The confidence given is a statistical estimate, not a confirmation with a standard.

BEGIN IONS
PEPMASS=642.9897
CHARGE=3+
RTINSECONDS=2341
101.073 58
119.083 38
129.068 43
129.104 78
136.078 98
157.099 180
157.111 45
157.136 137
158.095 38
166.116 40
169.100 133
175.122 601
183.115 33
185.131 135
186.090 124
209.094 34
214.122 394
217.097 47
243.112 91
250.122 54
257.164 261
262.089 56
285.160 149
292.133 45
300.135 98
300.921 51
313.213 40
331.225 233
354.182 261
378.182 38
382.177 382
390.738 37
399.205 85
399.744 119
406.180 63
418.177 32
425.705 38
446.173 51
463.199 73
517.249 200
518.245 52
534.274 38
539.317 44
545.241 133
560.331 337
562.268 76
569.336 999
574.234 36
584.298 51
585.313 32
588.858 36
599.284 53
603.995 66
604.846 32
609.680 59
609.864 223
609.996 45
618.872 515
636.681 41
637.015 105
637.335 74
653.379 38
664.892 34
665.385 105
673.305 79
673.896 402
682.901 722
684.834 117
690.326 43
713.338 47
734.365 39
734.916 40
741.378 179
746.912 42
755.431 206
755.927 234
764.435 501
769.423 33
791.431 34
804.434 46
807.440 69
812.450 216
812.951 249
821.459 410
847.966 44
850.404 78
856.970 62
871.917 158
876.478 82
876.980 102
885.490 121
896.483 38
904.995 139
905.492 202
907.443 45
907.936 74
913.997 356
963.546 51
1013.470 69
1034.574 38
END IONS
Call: LATC(+57.02)LNQLYHESHQGR, 90%
Modified residues: carbamidomethylation on C4
Chemical formula: C81H127N27O26S
Precursor error: +15.9 ppm
Intensity explained: 15%
Backbone bonds with an ion: 9 of 15
Organism: Brochothrix thermosphacta
Precursor neutral mass: 1925.947 Da
Residues whose order the peaks leave open: T3-C4, N6-L8, S12-G15
Marked peaks: 175.122 -> y1, 741.378 -> y12^2+, 871.917 -> y14^2+, 157.136 -> a2, 185.131 -> b2, 684.834 -> y11^2+, 136.078 -> Y immonium, 850.404 -> y7, 1013.470 -> y8, 101.073 -> Q immonium, 584.298 -> y5, 713.338 -> y6, 157.111 -> y1-18, 907.443 -> y15^2+, 896.483 -> b8-18, 158.095 -> y1-17, 425.705 -> y7^2+
Probably co-isolated: VGGANYQVPIEVRPDRR, 3+, precursor 642.69. Ions: 157.099 -> b2, 214.122 -> b3, 285.160 -> b4, 331.225 -> y2, 399.205 -> b5, 562.268 -> b6, 690.326 -> b7

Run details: Recorded for this sample: material: bacterial cells; medium: meat simulation medium; time: exponential growth phase. Digestion protease: trypsin. Note that the data were acquired on Q Exactive HF-X with HCD fragmentation.